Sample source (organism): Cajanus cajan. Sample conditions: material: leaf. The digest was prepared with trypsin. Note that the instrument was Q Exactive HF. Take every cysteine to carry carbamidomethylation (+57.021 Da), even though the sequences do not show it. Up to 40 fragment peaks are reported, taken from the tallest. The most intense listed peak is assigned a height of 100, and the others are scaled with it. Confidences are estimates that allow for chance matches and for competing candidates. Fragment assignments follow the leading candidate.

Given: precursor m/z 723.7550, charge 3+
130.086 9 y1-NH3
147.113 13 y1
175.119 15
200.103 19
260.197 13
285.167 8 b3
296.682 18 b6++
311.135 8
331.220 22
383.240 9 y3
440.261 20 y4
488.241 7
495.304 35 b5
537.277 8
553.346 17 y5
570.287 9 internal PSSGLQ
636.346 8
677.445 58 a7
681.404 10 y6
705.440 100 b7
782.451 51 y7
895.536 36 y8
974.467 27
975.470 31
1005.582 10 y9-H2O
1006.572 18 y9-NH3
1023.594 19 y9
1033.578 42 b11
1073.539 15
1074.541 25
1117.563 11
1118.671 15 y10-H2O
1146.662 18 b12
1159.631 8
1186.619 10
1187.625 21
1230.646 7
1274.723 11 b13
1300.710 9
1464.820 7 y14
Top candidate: AGRPIPIPSSGLQITQLGHVK 99%
Modifications: none; Theoretical neutral mass: 2168.2430 Da; Bond coverage: 13 of 20; Protein's organism: Cajanus cajan; Observed mass: 2168.243 Da; Stretches of unproven order: A1-R3, P4-I5, P8-G11, H19-V20